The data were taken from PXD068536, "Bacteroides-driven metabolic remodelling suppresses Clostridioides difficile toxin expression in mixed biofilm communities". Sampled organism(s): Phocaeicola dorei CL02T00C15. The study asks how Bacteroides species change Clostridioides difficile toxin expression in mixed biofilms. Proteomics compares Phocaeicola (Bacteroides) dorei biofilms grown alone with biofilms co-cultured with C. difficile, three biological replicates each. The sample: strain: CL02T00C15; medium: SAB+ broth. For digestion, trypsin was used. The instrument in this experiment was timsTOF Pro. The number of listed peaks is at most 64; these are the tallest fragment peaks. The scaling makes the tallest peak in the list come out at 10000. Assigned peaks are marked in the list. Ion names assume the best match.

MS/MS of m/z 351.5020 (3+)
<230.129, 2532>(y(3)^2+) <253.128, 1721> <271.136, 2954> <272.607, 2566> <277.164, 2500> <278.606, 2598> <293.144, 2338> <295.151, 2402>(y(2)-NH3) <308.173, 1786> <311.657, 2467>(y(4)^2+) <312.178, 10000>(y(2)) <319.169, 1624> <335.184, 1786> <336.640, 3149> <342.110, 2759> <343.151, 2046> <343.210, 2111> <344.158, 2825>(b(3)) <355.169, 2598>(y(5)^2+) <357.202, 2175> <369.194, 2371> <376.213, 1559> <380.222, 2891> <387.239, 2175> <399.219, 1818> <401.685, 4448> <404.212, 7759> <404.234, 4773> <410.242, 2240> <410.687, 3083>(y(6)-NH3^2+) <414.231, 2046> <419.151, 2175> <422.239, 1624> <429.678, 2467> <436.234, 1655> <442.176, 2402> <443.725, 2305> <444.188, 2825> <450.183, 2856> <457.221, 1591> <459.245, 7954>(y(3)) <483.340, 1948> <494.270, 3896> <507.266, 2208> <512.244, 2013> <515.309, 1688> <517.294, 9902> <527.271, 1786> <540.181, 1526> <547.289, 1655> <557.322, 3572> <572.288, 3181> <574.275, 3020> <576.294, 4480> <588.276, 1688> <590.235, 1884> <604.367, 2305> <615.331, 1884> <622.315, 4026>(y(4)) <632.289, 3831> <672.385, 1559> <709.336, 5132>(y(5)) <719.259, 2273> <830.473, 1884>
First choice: TNQSYFHR
Estimated confidence: 95%
Formula: C46H65N15O14
Calculated mass: 1051.4835 Da
Error: +0.6 ppm
Matched intensity: 23%
Bond coverage: 4 of 7
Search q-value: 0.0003
Observed mass: 1051.484 Da
Residues the ladder does not order: T1-Q3, H7-R8